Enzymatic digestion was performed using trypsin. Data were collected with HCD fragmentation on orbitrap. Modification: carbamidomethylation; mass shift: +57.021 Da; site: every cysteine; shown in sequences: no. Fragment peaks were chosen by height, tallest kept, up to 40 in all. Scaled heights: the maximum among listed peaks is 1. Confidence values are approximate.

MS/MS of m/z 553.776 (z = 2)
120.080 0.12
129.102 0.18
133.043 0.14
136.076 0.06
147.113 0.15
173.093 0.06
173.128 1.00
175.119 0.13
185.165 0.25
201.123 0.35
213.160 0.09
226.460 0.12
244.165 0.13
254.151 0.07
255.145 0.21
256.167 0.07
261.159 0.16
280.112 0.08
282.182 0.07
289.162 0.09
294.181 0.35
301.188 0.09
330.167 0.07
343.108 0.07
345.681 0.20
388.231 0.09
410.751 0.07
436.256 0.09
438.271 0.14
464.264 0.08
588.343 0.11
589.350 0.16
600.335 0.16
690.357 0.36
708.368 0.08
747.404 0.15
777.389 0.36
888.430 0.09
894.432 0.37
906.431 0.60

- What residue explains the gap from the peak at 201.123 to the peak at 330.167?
  The gap equals 129.044 and corresponds to glutamate (E), which has a residue mass of 129.043.

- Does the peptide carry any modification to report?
  None.

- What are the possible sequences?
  {"SIESPEFAAR": "very high, 99%"}

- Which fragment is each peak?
  175.119 [y1], 464.264 [y4], 690.357 [y6], 345.681 [y6^2], 777.389 [y7], 906.431 [y8], 201.123 [b2], 330.167 [b3], 173.128 [a2], 120.080 [imm(F)]

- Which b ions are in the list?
  b2 and b3.